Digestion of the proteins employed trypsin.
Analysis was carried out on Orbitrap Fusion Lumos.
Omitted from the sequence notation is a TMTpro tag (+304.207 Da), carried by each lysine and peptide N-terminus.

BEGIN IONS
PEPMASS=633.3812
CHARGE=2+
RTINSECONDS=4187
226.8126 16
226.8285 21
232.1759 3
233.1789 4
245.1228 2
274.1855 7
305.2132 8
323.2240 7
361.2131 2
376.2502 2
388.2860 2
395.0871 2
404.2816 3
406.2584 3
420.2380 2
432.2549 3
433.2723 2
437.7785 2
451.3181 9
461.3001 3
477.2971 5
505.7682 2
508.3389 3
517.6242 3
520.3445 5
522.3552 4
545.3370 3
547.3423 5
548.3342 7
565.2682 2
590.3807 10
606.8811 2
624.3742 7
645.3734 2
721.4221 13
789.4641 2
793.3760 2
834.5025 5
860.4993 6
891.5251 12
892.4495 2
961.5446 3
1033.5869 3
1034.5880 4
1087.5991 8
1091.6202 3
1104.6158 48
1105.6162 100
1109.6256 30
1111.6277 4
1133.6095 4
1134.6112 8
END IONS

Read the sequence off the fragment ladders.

With m/z 633.3812 and charge 2+, the precursor has a neutral mass of 1264.748 Da.

y ladder, read from the C-terminal end, beginning with water plus a proton (19.018):
y(n) 432.2549: +413.2371 = a stretch of undetermined residues
y(n) 545.3370: +113.0821 = L/I
y(n) 789.4641: +244.1271 = a gap (could be F + P, or L/I + M, in either order)
y(n) 860.4993: +71.0352 = A
Subtracting the last y ion from MH+: 405.26 = T with the terminal +304.21

From the N-terminus, the b series, with one proton (1.007) as its origin:
b1 406.2584: +405.2511 = T with the terminal +304.21
b2 477.2971: +71.0387 = A
b3 590.3807: +113.0836 = L/I
b4 721.4221: +131.0414 = M
b5 834.5025: +113.0804 = L/I
b6 891.5251: +57.0226 = G
Mass difference, last b ion to MH+ minus H2O: 356.22 = a stretch of undetermined residues

That gives TALMLG[356.22 Da]; these steps do not settle the rest. I and L are not distinguished.

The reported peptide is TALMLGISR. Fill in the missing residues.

The gap of 356.22 is ISR, calculated 356.217.
Whole peptide: calculated 1264.750 Da, measured 1264.748.

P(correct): 99%
Peak annotations:
y2-NH3	245.12
intact tag	305.21
b1	406.26
y4	432.25
b2	477.30
y5	545.34
b3	590.38
prec-H2O²⁺	624.37
b4	721.42
y7	789.46
b5	834.50
y8	860.50
b6	891.53